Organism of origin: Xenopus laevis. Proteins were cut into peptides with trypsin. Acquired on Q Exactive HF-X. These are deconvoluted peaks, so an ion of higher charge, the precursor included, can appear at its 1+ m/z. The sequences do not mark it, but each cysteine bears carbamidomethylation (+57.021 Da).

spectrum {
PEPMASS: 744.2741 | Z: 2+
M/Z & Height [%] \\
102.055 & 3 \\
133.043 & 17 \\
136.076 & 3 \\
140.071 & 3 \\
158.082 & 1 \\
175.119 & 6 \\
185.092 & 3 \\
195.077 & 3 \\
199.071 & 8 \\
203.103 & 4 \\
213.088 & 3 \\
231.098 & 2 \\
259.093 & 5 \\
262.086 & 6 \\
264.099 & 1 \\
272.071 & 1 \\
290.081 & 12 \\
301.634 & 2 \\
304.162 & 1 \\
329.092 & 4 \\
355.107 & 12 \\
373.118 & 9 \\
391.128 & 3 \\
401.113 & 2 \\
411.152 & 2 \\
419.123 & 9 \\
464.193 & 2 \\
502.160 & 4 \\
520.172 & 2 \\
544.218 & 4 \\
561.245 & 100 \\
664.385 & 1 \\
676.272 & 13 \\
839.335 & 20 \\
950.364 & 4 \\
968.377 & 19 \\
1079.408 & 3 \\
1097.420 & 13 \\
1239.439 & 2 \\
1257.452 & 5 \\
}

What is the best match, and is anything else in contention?
- ETCEEYDPCER, 0.99

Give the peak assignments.
a1 102.055, immonium C(cam) 133.043, immonium Y 136.076, y1 175.119, a2 203.103, b2-18 213.088, b2 231.098, internal EE 259.093, internal TC 262.086, internal CE-18 272.071, internal CE 290.081, y2 304.162, b3-18 373.118, b3 391.128, internal CEE-18 401.113, internal CEE 419.123, y3 464.193, b4-18 502.160, b4 520.172, y4-17 544.218, y4 561.245, y5 676.272, y6 839.335, y7-18 950.364, y7 968.377, y8-18 1079.408, y8 1097.420, y9-18 1239.439, y9 1257.452